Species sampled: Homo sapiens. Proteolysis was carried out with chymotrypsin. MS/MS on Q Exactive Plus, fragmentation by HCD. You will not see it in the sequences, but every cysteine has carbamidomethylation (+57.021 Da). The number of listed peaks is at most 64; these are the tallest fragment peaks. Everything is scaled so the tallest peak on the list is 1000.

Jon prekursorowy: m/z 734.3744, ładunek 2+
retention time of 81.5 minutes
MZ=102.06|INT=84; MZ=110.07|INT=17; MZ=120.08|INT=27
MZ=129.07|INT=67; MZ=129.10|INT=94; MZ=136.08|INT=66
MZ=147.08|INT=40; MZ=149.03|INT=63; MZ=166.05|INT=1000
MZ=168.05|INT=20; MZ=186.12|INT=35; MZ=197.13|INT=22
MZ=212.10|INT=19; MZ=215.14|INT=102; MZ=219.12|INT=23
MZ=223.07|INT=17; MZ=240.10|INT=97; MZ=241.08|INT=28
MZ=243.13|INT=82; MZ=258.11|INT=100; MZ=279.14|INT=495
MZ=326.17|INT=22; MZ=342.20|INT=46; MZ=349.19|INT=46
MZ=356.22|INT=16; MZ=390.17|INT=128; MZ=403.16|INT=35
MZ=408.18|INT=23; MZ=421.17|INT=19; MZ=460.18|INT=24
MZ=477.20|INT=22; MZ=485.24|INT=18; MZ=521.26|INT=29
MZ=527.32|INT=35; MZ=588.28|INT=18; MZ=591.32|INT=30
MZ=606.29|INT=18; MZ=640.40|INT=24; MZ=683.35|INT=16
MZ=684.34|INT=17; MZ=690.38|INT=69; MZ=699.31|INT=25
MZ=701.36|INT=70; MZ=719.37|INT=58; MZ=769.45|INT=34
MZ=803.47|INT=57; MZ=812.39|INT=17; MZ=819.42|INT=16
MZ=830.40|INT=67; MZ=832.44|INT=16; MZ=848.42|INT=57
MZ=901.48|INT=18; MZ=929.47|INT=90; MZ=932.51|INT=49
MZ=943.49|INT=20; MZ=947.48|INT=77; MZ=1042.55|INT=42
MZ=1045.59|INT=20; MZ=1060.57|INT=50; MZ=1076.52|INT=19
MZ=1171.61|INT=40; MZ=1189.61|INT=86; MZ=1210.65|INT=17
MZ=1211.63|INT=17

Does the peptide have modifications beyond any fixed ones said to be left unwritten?
Yes; oxidation on M12.

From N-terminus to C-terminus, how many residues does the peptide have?
It contains 12 residues.

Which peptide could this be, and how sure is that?
EQYGKIEVIEIM(ox) (confident)

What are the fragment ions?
{"a1": 102.06, "immonium Y": 136.08, "y1": 166.05, "internal GK": 186.12, "y2-CH4SO": 215.14, "b2-H2O": 240.10, "b2-NH3": 241.08, "internal IE": 243.13, "b2": 258.11, "y2": 279.14, "internal IEV": 342.20, "internal YGK": 349.19, "internal IEI": 356.22, "y3-H2O": 390.17, "b3-H2O": 403.16, "y3": 408.18, "b3": 421.17, "y4": 521.26, "b5-H2O": 588.28, "b5": 606.29, "b6-H2O": 701.36, "b6": 719.37, "b7-H2O": 830.40, "b7": 848.42, "b8-H2O": 929.47, "b8": 947.48, "b9-H2O": 1042.55, "b9": 1060.57, "b10-H2O": 1171.61, "b10": 1189.61, "y10": 1210.65}

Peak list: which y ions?
y1, y2, y3, y4 and y10.